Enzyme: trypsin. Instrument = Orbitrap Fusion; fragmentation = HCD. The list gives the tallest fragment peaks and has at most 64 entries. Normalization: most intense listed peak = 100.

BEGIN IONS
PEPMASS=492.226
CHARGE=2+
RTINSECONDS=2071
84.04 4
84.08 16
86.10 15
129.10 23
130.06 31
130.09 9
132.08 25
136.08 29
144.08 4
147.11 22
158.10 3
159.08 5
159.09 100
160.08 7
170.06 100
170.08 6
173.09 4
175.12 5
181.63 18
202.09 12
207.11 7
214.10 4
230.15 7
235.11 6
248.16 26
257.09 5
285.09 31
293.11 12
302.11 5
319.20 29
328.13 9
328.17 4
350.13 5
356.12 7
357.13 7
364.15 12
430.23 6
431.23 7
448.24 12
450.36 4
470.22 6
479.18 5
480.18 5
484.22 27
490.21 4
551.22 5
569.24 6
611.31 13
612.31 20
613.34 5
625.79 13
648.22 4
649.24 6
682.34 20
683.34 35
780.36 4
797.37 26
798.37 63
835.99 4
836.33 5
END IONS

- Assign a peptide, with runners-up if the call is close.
  WDAYEATK, 99%

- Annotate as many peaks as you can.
  84.04 is imm E-H2O | 84.08 is imm K-NH3 | 129.10 is y1-H2O | 130.09 is y1-NH3 | 136.08 is imm Y | 147.11 is y1 | 159.09 is imm W | 230.15 is y2-H2O | 248.16 is y2 | 302.11 is b2 | 319.20 is y3 | 350.13 is int(DAY) | 364.15 is int(AYE) | 430.23 is y4-H2O | 448.24 is y4 | 479.18 is int(DAYE) | 611.31 is y5 | 682.34 is y6 | 797.37 is y7

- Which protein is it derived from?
  UDP-glucose 6-dehydrogenase 2 (UGD2, Q9LIA8), residues 404 to 411; it is shared, with other genes numbering 2.